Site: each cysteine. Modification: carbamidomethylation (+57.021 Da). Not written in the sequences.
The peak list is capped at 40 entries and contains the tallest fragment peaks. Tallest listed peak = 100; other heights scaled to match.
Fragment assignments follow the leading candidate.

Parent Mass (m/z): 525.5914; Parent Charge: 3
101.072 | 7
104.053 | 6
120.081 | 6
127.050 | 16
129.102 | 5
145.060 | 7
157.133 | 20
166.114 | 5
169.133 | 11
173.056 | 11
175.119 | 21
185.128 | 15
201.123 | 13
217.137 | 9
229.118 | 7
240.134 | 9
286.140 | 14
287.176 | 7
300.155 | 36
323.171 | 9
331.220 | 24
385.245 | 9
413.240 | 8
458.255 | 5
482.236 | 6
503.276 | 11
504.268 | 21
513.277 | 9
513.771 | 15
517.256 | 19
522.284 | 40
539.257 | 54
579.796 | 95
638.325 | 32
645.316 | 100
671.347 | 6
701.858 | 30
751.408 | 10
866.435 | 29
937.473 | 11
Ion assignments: {"175.119": "y1+ +R", "331.220": "y2+ +R", "166.114": "y2++", "458.255": "y7++", "522.284": "y8++ +Q", "579.796": "y9++ +D", "645.316": "y10++ +M", "701.858": "y11++ +L", "173.056": "b2+ +GD", "286.140": "b3+ +L", "671.347": "y5-NH3+", "513.277": "y8-H2O++", "513.771": "y8-NH3++", "145.060": "a2+", "201.123": "internal DL-CO", "229.118": "internal DL", "104.053": "imm M"}
Top hit: GDLMDQQVELDRR
Conf.: 0.99
Alternative assignments: none
PTMs: none
Backbone bonds with an ion: 7 of 12
Stretches of unproven order: G1-D2, Q7-D11

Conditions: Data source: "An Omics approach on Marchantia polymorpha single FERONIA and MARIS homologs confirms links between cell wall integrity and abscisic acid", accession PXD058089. Material from Marchantia polymorpha was analysed. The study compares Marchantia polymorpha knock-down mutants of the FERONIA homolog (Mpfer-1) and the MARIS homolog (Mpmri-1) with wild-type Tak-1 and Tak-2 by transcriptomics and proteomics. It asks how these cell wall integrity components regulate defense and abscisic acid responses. Recorded for this sample: run type: fraction series; material: thallus with rhizoids; pooled conditions: Tak-1, Tak-2, Mpfer-1, Mpmri-1; extract: strong cation exchange fractionation; fraction: SCX fraction 7. Cleavage enzyme: trypsin. The fragmentation method was HCD, and the measurements were made on Q Exactive Plus.